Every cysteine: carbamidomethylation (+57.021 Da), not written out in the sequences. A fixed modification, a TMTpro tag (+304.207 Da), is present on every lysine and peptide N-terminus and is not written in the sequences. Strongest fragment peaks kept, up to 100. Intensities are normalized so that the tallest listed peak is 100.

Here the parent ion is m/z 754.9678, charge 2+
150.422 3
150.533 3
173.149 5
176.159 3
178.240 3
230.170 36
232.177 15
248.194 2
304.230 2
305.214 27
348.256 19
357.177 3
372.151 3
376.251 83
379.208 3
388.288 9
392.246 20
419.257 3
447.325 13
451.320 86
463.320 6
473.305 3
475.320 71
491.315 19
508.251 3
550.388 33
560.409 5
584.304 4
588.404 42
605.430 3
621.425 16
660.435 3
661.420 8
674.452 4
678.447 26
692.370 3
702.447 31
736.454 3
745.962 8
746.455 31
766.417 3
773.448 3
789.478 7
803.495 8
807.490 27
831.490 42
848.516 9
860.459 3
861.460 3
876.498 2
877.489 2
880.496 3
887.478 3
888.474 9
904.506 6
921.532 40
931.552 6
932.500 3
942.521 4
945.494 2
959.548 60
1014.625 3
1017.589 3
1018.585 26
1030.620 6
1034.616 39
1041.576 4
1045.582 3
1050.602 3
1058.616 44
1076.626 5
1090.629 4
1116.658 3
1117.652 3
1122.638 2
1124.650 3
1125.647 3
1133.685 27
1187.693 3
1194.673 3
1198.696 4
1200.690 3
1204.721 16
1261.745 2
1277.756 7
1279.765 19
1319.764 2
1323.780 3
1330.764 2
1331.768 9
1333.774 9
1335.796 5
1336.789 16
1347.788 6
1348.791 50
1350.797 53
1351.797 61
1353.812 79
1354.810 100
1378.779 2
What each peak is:
451.32: y1 +K
550.39: y2 +V
678.45: y3 +Q
807.49: y4 +E
921.53: y5 +N
1034.62: y6 +L
1133.69: y7 +V
376.25: b1 +A
475.32: b2 +V
588.40: b3 +L
702.45: b4 +N
831.49: b5 +E
959.55: b6 +Q
1058.62: b7 +V
660.44: y3-H2O
661.42: y3-NH3
789.48: y4-H2O
904.51: y5-NH3
1017.59: y6-NH3
1116.66: y7-NH3
942.52: b6-NH3
348.26: a1
447.33: a2
560.41: a3
674.45: a4
803.50: a5
931.55: a6
1030.62: a7
745.96: prec-H2O++
746.46: prec-NH3++
357.18: int(LNE)
372.15: int(NEQ)
305.21: whole tag
1117.65: y7-NH3 iso1
Sequences that fit:
1) AVLNEQVK (confidence 99%)
Modified residues: only the fixed ones
Calculated monoisotopic mass: 1507.9219 Da
Matched intensity: 53%
Bond coverage: 7 of 7
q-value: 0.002
From protein: Nuclear autoantigenic sperm protein (NASP, P49321)
Organism: Homo sapiens
Precursor neutral mass: 1507.921 Da
Termini: one end was not made by the enzyme

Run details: Sample source (organism): Homo sapiens. The study asks how threonine and the tRNA t6A-modifying enzyme YRDC support elevated translation in glioblastoma stem cells. Proteomes of patient-derived glioblastoma stem cells grown in control or threonine-altered medium were compared using multiplexed TMTpro labelling. Conditions of this sample: strain: GSC456; material: glioblastoma stem cells; health: glioblastoma; fraction: 04. The protease used was trypsin. Precursors were fragmented using HCD; instrument: Orbitrap Fusion Lumos.